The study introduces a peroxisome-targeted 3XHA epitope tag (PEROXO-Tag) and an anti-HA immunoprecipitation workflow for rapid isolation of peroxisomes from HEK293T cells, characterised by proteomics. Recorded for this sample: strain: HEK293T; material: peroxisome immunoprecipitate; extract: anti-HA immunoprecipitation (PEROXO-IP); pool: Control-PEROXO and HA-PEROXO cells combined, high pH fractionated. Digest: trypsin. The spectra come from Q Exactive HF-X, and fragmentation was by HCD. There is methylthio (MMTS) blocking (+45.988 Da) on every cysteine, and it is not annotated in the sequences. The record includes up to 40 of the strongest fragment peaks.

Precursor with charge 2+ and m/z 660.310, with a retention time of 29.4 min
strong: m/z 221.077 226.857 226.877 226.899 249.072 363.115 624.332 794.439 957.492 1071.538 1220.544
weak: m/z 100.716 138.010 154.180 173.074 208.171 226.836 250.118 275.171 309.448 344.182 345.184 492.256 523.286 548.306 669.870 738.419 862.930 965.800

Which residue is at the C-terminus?
Lysine (K).

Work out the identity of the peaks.
221.077 a2
249.072 b2
275.171 y2
363.115 b3
523.286 y4
624.332 y5
794.439 y7
1071.538 y9
1220.544 y10

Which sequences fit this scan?
VCNYGLTFTQK 0.99

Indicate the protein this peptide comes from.
Non-selective voltage-gated ion channel VDAC3 (VDAC3, Q9Y277), residues 64 to 74.